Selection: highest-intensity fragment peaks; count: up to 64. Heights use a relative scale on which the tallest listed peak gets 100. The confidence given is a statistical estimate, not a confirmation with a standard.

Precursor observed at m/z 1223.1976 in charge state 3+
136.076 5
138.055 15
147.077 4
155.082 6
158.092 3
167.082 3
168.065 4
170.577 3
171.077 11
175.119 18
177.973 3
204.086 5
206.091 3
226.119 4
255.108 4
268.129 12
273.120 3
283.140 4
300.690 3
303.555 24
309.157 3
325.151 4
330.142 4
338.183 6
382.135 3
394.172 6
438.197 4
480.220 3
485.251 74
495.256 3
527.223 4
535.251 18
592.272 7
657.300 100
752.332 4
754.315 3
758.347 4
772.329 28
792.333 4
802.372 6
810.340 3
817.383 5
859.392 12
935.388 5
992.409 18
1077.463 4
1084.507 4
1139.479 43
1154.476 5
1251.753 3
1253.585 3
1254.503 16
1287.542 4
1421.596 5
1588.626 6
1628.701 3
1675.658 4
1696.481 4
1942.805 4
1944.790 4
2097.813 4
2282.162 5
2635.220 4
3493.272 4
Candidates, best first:
- GSQGSQGPAGPP(+15.99)GP(+15.99)P(+15.99)GPPGPP(+15.99)GPSGGGYDFGYDGDFYR, 35%
Observed mass: 3666.571 Da
Fragment ions: 175.119 y1; 338.183 y2; 485.251 y3; 657.300 y5; 772.329 y6; 935.388 y7; 992.409 y8; 1139.479 y9; 1254.503 y10; 1588.626 y14; 1675.658 y15; 1942.805 y18; 1287.542 y25++; 273.120 b3; 330.142 b4; 158.092 y1-NH3; 754.315 y6-H2O; 255.108 b3-H2O; 527.223 b6-H2O; 752.332 b9-H2O; 810.340 b10-NH3; 1077.463 b13-NH3; 155.082 internal-GP; 171.077 internal-P(+15.99)G; 226.119 internal-GPA; 268.129 internal-GPP(+15.99); 283.140 internal-QGP; 309.157 internal-GPPG; 325.151 internal-GPP(+15.99)G; 535.251 internal-P(+15.99)P(+15.99)GPPG; 136.076 immonium Y

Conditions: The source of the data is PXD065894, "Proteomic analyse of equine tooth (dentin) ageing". Organism: Equus caballus. Sample conditions: material: dentin. Enzyme used for proteolysis: trypsin. The spectra were recorded on Q Exactive HF.